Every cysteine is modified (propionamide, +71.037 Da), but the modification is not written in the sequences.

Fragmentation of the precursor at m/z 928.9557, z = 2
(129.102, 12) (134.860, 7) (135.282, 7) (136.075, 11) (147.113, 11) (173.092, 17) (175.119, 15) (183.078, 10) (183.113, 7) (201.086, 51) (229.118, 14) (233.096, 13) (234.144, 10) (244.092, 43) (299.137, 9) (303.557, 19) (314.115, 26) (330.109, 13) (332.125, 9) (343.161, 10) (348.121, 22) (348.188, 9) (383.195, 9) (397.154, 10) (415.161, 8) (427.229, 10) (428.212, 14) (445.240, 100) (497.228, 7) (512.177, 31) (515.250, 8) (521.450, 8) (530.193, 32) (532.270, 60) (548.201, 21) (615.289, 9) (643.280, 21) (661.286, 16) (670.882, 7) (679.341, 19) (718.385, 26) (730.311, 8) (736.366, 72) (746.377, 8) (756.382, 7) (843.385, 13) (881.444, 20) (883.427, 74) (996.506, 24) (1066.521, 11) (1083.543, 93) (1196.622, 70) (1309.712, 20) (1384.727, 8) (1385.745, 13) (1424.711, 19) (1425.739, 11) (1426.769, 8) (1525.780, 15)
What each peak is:
| m/z | ion |
|---|---|
| 147.113 | y1 +K |
| 234.144 | y2 +S |
| 348.188 | y3 +N |
| 445.240 | y4 +P |
| 532.270 | y5 +S |
| 679.341 | y6 +F |
| 736.366 | y7 +G |
| 883.427 | y8 +F |
| 996.506 | y9 +L |
| 1083.543 | y10 +S |
| 1196.622 | y11 +I |
| 1309.712 | y12 +I |
| 1525.780 | y14 +TD |
| 201.086 | b2 +EA |
| 332.125 | b3 +M |
| 548.201 | b5 +TD |
| 661.286 | b6 +I |
| 129.102 | y1-H2O |
| 427.229 | y4-H2O |
| 428.212 | y4-NH3 |
| 515.250 | y5-NH3 |
| 1066.521 | y10-NH3 |
| 183.078 | b2-H2O |
| 314.115 | b3-H2O |
| 415.161 | b4-H2O |
| 530.193 | b5-H2O |
| 643.280 | b6-H2O |
| 843.385 | b8-H2O |
| 173.092 | a2 |
| 229.118 | int(DI) |
| 233.096 | int(MT) |
| 330.109 | int(MTD-H2O) |
| 348.121 | int(MTD) |
Suggested sequence: EAMTDIISLFGFSPNSK
Confidence: 0.99
Could also be: none
Mods: none
Theoretical neutral mass: 1855.9026 Da
Mass error: -3.1 ppm
Intensity explained: 73%
Cleavages seen: 14 of 16
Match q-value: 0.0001
From protein: Carnitine O-palmitoyltransferase 1, muscle isoform (CPT1A, A0A3Q1M507)
Residues: 756-772
Organism: Bos taurus
Measured neutral mass: 1855.897 Da

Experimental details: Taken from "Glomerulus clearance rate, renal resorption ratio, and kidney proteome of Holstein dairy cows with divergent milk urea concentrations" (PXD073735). The sample analysed here came from Bos taurus. The sample: strain: German Holstein; material: kidney cortex and medulla; medium: total mixed ration, 15% crude protein. The proteins had been digested by trypsin. The instrument used was Q Exactive HF.